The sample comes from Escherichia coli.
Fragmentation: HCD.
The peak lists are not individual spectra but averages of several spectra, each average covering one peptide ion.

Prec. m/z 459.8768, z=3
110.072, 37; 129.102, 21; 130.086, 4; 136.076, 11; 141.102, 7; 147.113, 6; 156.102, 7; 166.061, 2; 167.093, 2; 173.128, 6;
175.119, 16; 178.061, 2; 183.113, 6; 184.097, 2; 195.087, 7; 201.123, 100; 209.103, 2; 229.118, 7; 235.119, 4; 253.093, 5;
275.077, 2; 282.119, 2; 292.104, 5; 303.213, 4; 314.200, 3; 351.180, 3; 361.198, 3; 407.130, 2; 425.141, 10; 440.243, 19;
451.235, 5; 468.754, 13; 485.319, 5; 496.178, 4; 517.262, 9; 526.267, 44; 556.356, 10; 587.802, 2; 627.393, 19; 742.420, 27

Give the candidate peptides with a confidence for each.
DIDGHDAAS(ph)IKR, 99%

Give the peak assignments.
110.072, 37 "imm H"; 129.102, 21 "none"; 130.086, 4 "none"; 136.076, 11 "none"; 141.102, 7 "none"; 147.113, 6 "none"; 156.102, 7 "none"; 166.061, 2 "none"; 167.093, 2 "int. GH-CO"; 173.128, 6 "none";
175.119, 16 "y1"; 178.061, 2 "none"; 183.113, 6 "none"; 184.097, 2 "none"; 195.087, 7 "int. GH"; 201.123, 100 "a2"; 209.103, 2 "none"; 229.118, 7 "b2"; 235.119, 4 "none"; 253.093, 5 "int. HD";
275.077, 2 "none"; 282.119, 2 "none"; 292.104, 5 "none"; 303.213, 4 "y2"; 314.200, 3 "y6-H3PO4²⁺"; 351.180, 3 "none"; 361.198, 3 "none"; 407.130, 2 "none"; 425.141, 10 "int. DGHD"; 440.243, 19 "y8-H3PO4²⁺";
451.235, 5 "none"; 468.754, 13 "y9-H3PO4²⁺"; 485.319, 5 "y4-H3PO4"; 496.178, 4 "none"; 517.262, 9 "none"; 526.267, 44 "y10-H3PO4²⁺"; 556.356, 10 "y5-H3PO4"; 587.802, 2 "none"; 627.393, 19 "y6-H3PO4"; 742.420, 27 "y7-H3PO4"

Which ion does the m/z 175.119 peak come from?
At m/z 175.119: y1, corresponding to the last residue (R), charge 1+.

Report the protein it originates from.
Transketolase 1 (tktA, P27302), residues 215 to 226.

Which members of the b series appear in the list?
b2.

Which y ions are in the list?
y1 and y2.